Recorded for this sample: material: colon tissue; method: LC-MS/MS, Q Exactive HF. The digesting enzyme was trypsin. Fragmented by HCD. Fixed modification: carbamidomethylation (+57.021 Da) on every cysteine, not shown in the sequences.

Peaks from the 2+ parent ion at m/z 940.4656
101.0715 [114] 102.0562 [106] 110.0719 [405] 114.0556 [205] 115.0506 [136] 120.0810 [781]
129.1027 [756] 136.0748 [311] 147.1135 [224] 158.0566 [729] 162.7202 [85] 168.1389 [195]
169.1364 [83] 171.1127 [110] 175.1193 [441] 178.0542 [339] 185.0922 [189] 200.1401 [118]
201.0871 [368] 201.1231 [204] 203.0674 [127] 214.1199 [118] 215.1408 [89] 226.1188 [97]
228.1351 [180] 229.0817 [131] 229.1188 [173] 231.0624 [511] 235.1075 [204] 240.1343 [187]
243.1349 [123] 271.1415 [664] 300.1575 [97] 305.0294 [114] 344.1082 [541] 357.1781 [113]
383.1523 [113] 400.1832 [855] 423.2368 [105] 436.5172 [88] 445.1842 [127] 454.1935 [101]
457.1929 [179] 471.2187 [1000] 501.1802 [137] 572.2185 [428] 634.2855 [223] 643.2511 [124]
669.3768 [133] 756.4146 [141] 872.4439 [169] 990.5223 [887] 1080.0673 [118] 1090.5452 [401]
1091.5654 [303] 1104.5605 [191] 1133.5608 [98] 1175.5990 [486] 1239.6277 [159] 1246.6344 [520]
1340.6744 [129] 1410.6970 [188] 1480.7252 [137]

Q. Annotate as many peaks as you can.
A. y1 = 175.1193, y3 = 423.2368, y5 = 669.3768, y6 = 756.4146, y8 = 990.5223, y9 = 1104.5605, y10 = 1175.5990, y11 = 1246.6344, y13 = 1480.7252, b1 = 158.0566, b2 = 271.1415, b3 = 400.1832, b4 = 471.2187, b5 = 634.2855, b3-NH3 = 383.1523, b4-NH3 = 454.1935, internal EA = 201.0871, internal LE-CO = 215.1408, internal AY = 235.1075, internal LE = 243.1349, immonium E = 102.0562, immonium H = 110.0719, immonium F = 120.0810, immonium Y = 136.0748

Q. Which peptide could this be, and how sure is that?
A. {"(+43.01)-NLEAYAANPHSFVFTR": "90%"}

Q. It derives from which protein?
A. Suppressor of SWI4 1 homolog (PPAN, Q9NQ55), residues 21 to 36.

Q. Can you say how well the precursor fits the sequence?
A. Theory gives m/z 940.4579; the error is then +8.2 ppm.